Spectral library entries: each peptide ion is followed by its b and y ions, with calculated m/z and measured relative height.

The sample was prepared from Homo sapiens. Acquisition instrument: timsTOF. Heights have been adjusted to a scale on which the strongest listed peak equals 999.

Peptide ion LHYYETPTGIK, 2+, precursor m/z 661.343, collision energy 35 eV
251.15(721) "b2"
414.21(793) "b3"
418.27(190) "y4"
515.32(999) "y5"
616.37(420) "y6"
706.32(420) "b5"
745.41(174) "y7"
807.37(404) "b6"
908.47(721) "y8"
1062.49(412) "b9"
1071.54(951) "y9"

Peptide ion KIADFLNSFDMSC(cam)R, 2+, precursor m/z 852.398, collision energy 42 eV
313.22(550) "b3"
428.25(568) "b4"
553.22(504) "y4"
575.32(641) "b5"
668.25(605) "y5"
688.40(999) "b6"
815.32(202) "y6"
889.48(431) "b8"
902.35(752) "y7"
1016.39(660) "y8"
1036.55(477) "b9"
1129.48(376) "y9"

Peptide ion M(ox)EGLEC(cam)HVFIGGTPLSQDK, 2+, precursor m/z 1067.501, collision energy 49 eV
477.23(626) "y4"
576.23(186) "b5"
687.37(169) "y6"
873.32(474) "b7"
902.46(999) "y9"
972.39(965) "b8"
1119.46(593) "b9"
1162.61(152) "y11"

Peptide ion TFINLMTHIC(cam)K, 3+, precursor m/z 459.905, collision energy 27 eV
307.14(516) "y2"
362.21(183) "b3"
451.73(771) "y7(2+)"
508.75(999) "y8(2+)"
557.29(450) "y4"
638.83(333) "y10(2+)"
658.33(320) "y5"
789.37(509) "y6"
902.46(940) "y7"
1016.50(222) "y8"

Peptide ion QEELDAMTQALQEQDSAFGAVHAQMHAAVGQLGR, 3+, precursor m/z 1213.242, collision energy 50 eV
615.26(679) "b5"
688.35(863) "y13(2+)"
700.41(542) "y7"
771.45(938) "y8"
908.51(617) "y9"
918.39(999) "b8"
1046.45(777) "b9"
1204.58(136) "y23(2+)"

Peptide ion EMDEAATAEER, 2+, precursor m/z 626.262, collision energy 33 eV
261.09(101) "b2"
304.16(167) "y2"
376.12(103) "b3"
433.20(139) "y3"
504.24(212) "y4"
505.16(165) "b4"
605.29(337) "y5"
647.23(105) "b6"
676.33(999) "y6"
747.36(442) "y7"
819.32(96) "b8"
876.41(287) "y8"
991.43(330) "y9"
1122.47(51) "y10"

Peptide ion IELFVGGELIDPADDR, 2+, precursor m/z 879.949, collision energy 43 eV
290.15(355) "y2"
356.22(202) "b3"
503.29(586) "b4"
573.26(864) "y5"
602.35(451) "b5"
659.38(461) "b6"
688.29(500) "y6"
716.40(403) "b7"
845.44(596) "b8"
914.46(519) "y8"
958.52(663) "b9"
1043.50(173) "y9"
1071.61(788) "b10"
1157.54(999) "y11"
1256.61(183) "y12"

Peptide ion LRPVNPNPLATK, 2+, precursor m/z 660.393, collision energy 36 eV
248.16(509) "y2"
270.19(327) "b2"
319.20(400) "y3"
466.31(377) "b4"
529.33(699) "y5"
580.36(422) "b5"
643.38(422) "y6"
677.41(195) "b6"
740.43(204) "y7"
791.45(999) "b7"
854.47(200) "y8"
888.51(200) "b8"
953.54(59) "y9"
1001.59(500) "b9"
1050.59(313) "y10"
1072.63(995) "b10"
1173.67(100) "b11"

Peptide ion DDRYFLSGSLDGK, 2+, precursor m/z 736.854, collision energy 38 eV
319.16(730) "y3"
432.25(471) "y4"
519.28(672) "y5"
550.23(528) "b4"
576.30(596) "y6"
663.33(577) "y7"
697.29(106) "b5"
776.41(394) "y8"
810.38(106) "b6"
897.41(788) "b7"
954.43(221) "b8"
1041.46(211) "b9"
1086.55(577) "y10"
1154.55(317) "b10"
1269.57(999) "b11"
1326.60(432) "b12"

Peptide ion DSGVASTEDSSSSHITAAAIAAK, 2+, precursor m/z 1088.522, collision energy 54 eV
359.16(523) "b4"
430.19(999) "b5"
517.23(168) "b6"
618.27(392) "b7"
716.43(299) "y8"
862.34(271) "b9"
949.37(401) "b10"
966.57(187) "y10"
1053.61(290) "y11"
1227.67(663) "y13"

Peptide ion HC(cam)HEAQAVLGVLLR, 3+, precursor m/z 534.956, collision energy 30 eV
288.20(188) "y2"
298.10(97) "b2"
318.12(148) "b5(2+)"
382.15(542) "b6(2+)"
385.27(201) "y7(2+)"
401.29(162) "y3"
417.67(536) "b7(2+)"
435.16(138) "b3"
467.20(138) "b8(2+)"
500.36(188) "y4"
552.26(106) "b10(2+)"
557.38(634) "y5"
564.20(353) "b4"
635.24(365) "b5"
653.39(85) "y12(2+)"
670.46(999) "y6"
733.40(213) "y13(2+)"
763.29(230) "b6"
769.53(260) "y7"
834.33(97) "b7"
840.57(277) "y8"
933.40(59) "b8"
968.63(85) "y9"
1039.66(98) "y10"
1046.48(79) "b9"

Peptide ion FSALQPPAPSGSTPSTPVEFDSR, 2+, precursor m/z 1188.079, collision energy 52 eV
306.14(999) "b3"
419.23(491) "b4"
524.25(450) "y4"
547.29(893) "b5"
644.34(246) "b6"
653.29(475) "y5"
752.36(197) "y6"
812.43(180) "b8"
849.41(508) "y7"
1134.54(631) "y10"
1379.64(295) "y13"